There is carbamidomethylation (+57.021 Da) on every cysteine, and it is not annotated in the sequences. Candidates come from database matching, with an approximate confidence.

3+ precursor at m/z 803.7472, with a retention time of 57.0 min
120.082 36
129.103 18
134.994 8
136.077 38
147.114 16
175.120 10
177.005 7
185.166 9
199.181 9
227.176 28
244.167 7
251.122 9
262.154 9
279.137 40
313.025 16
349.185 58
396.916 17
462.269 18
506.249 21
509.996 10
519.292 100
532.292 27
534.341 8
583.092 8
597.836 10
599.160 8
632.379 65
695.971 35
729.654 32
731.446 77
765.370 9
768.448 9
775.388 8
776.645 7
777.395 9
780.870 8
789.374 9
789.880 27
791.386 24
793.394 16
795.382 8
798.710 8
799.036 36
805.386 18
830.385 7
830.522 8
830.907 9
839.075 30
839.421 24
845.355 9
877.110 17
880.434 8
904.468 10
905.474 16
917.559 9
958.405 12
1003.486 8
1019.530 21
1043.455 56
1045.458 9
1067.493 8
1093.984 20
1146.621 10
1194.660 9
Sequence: MFAGVSSIILN(deam)EDNSVVLGISSR - 50%; alternatively MFAGVSSIILNEDNSVVLGISSR isolated at M+1 - 35%
Source protein: Cytoplasmic dynein 1 heavy chain 1 (DYNC1H1, Q14204)
Labelled peaks under the best match: 175.12 = y1 +R; 262.15 = y2 +S; 349.19 = y3 +S; 462.27 = y4 +I; 519.29 = y5 +G; 632.38 = y6 +L; 731.45 = y7 +V; 830.52 = y8 +V; 917.56 = y9 +S; 1146.62 = y11 +DN; 506.25 = b5; 793.39 = b8 +SSI; 775.39 = b8-H2O; 251.12 = a2; 120.08 = F immonium

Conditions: The sample analysed here came from Homo sapiens. Proteins were proteolysed with trypsin. The fragmentation method was HCD.